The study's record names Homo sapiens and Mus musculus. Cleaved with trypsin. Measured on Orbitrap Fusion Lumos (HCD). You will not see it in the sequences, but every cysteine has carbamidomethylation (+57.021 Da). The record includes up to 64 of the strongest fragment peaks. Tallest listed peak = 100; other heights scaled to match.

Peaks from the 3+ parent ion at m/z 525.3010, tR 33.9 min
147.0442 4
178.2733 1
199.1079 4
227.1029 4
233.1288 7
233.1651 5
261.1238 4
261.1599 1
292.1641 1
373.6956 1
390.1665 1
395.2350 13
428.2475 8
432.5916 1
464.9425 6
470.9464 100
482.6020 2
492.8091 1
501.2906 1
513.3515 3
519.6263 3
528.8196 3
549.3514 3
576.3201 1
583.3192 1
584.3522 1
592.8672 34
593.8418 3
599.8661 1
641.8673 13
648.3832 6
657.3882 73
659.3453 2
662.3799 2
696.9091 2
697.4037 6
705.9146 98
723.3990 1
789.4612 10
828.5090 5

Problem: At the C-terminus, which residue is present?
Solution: The residue is lysine (K).

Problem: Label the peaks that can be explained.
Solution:
  513.3515 y4
  828.5090 y7 +PAF
  492.8091 y8²⁺ +R
  549.3514 y9²⁺ +L
  592.8672 y10²⁺ +S
  657.3882 y11²⁺ +E
  705.9146 y12²⁺ +P
  470.9464 y12³⁺
  261.1238 b2 +YP
  390.1665 b3 +E
  373.6956 b6²⁺ +SLR
  584.3522 y10-NH3²⁺
  648.3832 y11-H2O²⁺
  696.9091 y12-H2O²⁺
  697.4037 y12-NH3²⁺
  233.1288 a2
  519.6263 parent-NH3³⁺
  199.1079 internal-PE-CO
  227.1029 internal-PE
  583.3192 internal-PESLR

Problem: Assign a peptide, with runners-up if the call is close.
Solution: YPESLRPAFPRLK - near certain